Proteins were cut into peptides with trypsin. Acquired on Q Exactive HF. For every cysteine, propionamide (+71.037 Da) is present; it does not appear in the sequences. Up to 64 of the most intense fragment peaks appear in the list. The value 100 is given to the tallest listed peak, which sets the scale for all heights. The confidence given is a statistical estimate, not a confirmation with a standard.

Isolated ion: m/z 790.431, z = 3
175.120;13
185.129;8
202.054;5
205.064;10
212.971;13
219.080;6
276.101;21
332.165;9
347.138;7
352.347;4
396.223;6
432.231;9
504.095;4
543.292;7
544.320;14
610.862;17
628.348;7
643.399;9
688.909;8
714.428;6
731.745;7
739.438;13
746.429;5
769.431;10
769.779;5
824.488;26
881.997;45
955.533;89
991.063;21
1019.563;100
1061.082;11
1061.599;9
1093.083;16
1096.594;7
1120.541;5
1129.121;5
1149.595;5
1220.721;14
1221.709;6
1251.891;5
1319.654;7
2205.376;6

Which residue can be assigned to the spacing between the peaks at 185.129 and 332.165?
The distance between the peaks is 147.036, which fits the residue mass of methionine (M) with oxidation, 147.035.

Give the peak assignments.
175.120 -> y1 | 544.320 -> y5 | 643.399 -> y6 | 714.428 -> y7 | 1220.721 -> y13 | 610.862 -> y13(2+) | 688.909 -> y14(2+) | 739.438 -> y15(2+) | 824.488 -> y16(2+) | 881.997 -> y17(2+) | 955.533 -> y18(2+) | 991.063 -> y19(2+) | 1019.563 -> y20(2+) | 1093.083 -> y21(2+) | 185.129 -> b2 | 332.165 -> b3 | 1149.595 -> b10 | 1061.082 -> y21-CH4SO(2+) | 396.223 -> b5-CH4SO | 543.292 -> b6-CH4SO | 205.064 -> M[Oxidation]G internal | 219.080 -> AM[Oxidation] internal | 276.101 -> AM[Oxidation]G internal | 347.138 -> AM[Oxidation]GA internal

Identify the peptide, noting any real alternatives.
IAM[Oxidation]GAFDK[Acetyl]TRPPVAAAAVGLAQR
P(correct): 0.90